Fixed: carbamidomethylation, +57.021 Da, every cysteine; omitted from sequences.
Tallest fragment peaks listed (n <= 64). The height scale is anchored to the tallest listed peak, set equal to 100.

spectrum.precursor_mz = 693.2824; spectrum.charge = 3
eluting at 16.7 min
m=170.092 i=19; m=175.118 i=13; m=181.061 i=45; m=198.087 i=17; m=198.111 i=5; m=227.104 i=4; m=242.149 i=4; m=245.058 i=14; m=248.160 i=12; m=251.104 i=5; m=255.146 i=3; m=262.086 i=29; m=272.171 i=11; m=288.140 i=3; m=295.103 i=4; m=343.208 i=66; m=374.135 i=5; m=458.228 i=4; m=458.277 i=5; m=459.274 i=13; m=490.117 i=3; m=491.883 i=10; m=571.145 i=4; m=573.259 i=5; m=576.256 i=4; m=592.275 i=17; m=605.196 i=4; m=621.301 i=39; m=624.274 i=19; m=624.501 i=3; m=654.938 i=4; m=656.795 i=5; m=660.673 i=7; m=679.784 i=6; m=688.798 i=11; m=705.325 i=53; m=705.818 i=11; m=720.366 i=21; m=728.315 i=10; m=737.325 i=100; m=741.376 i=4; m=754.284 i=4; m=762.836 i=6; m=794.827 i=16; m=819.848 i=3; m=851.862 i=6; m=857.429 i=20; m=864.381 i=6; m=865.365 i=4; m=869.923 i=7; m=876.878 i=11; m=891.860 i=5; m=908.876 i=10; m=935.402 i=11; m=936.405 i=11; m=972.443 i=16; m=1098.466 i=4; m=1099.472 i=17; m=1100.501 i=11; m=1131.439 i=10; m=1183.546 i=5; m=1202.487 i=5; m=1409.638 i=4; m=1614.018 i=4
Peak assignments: 175.118 y1 +R | 272.171 y2 +P | 343.208 y3 +A | 458.228 y4 +D | 621.301 y5 +Y | 720.366 y6 +V | 857.429 y7 +H | 972.443 y8 +D | 1100.501 y9 +Q | 624.274 y10^2+ +M[+15.9949] | 688.798 y11^2+ +E | 737.325 y12^2+ +P | 794.827 y13^2+ +D | 851.862 y14^2+ +N | 908.876 y15^2+ +N | 262.086 b2 +NM[+15.9949] | 605.196 b5 +NND | 255.146 y2-NH3 | 1183.546 y10-CH4SO | 592.275 y10-CH4SO^2+ | 656.795 y11-CH4SO^2+ | 679.784 y11-H2O^2+ | 1409.638 y12-CH4SO | 705.325 y12-CH4SO^2+ | 728.315 y12-H2O^2+ | 762.836 y13-CH4SO^2+ | 876.878 y15-CH4SO^2+ | 198.087 b2-CH4SO | 245.058 b2-NH3 | 227.104 int(PE) | 374.135 int(PEM[+15.9949]) | 754.284 int(PEM[+15.9949]QDH)
Candidates, best first:
1. NM[+15.9949]NNDPEM[+15.9949]QDHVYDAPR, 99%
Modifications: oxidation on M2 and oxidation on M8; Formula: C83H124N26O33S2; Precursor error: -0.6 ppm; Share of listed intensity explained: 68%; Bonds covered: 15 of 16; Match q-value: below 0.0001; Protein match: Rhomboid-type serine protease (SMACR_03999, A0A8S8ZP69); Location: 91-107; Species: Sordaria macrospora; Precursor neutral mass: 2076.825 Da; Order not fixed by the main ion series: N1-M2

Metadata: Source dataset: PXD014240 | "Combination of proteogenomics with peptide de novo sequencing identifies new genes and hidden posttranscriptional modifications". The sample comes from Sordaria macrospora. Experimental condition: strain: R19027 (wild type); genotype: wild type; genome: PRJNA391581; material: mycelium; time: 7 days; medium: BMM liquid medium; method: trypsin digestion, pH 8. The proteins had been digested by trypsin.